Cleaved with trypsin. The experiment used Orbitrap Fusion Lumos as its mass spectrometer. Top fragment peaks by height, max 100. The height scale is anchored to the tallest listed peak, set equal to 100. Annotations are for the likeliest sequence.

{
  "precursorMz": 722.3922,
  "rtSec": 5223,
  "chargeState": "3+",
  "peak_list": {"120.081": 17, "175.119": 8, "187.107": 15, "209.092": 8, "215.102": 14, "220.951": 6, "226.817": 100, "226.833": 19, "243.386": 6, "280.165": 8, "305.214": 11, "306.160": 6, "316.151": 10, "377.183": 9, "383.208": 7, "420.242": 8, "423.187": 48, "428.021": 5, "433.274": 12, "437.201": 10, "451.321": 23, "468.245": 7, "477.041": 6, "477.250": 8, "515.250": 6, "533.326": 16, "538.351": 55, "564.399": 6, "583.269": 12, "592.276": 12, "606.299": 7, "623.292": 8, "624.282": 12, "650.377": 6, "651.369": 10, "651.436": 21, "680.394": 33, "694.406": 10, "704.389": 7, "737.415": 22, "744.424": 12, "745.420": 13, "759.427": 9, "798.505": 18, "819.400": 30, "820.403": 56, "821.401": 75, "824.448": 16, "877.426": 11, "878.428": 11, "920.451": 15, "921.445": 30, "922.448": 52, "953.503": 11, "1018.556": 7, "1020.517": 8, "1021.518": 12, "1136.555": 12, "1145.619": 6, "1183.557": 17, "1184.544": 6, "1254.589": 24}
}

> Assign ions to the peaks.
451.321  y1 +K[+304.2071]
538.351  y2 +S
651.436  y3 +L
798.505  y4 +F
420.242  b1 +[+304.2071]-D
533.326  b2 +L
680.394  b3 +F
737.415  b4 +G
824.448  b5 +S
1254.589  b9
120.081  Imm-F
305.214  intact tag

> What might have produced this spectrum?
[+304.2071]-DLFGSEDDALFLSK[+304.2071]
How sure: 0.99

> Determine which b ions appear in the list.
b1, b2, b3, b4, b5 and b9.

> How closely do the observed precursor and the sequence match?
m/z calculated: 722.3922. Resulting error: -0.1 ppm.

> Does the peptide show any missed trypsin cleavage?
None were missed.